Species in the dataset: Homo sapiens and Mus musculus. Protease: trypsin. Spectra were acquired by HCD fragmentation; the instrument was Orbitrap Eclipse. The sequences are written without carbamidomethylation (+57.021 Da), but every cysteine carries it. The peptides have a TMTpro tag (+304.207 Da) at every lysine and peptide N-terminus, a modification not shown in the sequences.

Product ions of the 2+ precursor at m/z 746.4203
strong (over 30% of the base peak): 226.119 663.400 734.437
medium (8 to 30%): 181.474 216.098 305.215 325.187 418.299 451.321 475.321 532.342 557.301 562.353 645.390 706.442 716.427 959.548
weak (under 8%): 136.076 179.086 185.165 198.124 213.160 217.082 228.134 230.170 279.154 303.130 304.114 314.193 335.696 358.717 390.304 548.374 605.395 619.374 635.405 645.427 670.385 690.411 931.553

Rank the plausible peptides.
LGSTAPQVLNTS, near certain, 99%

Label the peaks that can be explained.
m/z 418.30: b1 +L
m/z 475.32: b2 +G
m/z 562.35: b3 +S
m/z 663.40: b4 +T
m/z 734.44: b5 +A
m/z 959.55: b7 +PQ
m/z 303.13: y3-H2O
m/z 304.11: y3-NH3
m/z 645.39: b4-H2O
m/z 716.43: b5-H2O
m/z 390.30: a1
m/z 635.41: a4
m/z 706.44: a5
m/z 931.55: a7
m/z 185.17: VL-CO internal
m/z 198.12: PQ-CO internal
m/z 213.16: VL internal
m/z 216.10: NT internal
m/z 226.12: PQ internal
m/z 228.13: QV internal
m/z 325.19: PQV internal
m/z 305.22: cleaved tag

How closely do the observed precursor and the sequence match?
Theoretical m/z 746.4205; mass error -0.3 ppm.

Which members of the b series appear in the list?
b1, b2, b3, b4, b5 and b7.